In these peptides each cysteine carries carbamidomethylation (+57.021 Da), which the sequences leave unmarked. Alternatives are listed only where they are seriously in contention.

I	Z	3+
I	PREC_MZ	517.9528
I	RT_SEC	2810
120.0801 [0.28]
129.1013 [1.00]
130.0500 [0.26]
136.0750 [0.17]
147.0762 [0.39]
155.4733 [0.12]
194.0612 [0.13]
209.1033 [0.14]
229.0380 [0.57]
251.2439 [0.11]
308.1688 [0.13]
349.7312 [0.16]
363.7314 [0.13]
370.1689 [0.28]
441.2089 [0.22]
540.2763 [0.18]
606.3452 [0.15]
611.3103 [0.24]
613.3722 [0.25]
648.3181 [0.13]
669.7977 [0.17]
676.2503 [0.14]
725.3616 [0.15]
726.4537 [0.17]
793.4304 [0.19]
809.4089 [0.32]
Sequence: KKVADALTNAVAHVD - 99%
Mods: none; Elemental formula: C67H114N20O22; Monoisotopic mass: 1550.8417 Da; Mass error: -3.3 ppm; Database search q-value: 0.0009; Neutral mass: 1550.837 Da; Termini: one end was not made by the enzyme
Peak identities: b2²⁺ (129.1013), AH internal (209.1033), VAH internal (308.1688), b7²⁺ (363.7314), y3 (370.1689), y4 (441.2089), y5 (540.2763), y6 (611.3103), b6 (613.3722), y7 (725.3616), b7 (726.4537)

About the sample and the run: The sample is from Homo sapiens. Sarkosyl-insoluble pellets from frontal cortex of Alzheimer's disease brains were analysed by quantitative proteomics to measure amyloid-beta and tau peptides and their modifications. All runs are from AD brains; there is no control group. The sample: material: frontal cortex; clinical group: Alzheimer's disease. Proteins were digested with Lys-N. The instrument in this experiment was Orbitrap Eclipse; ions were fragmented by HCD.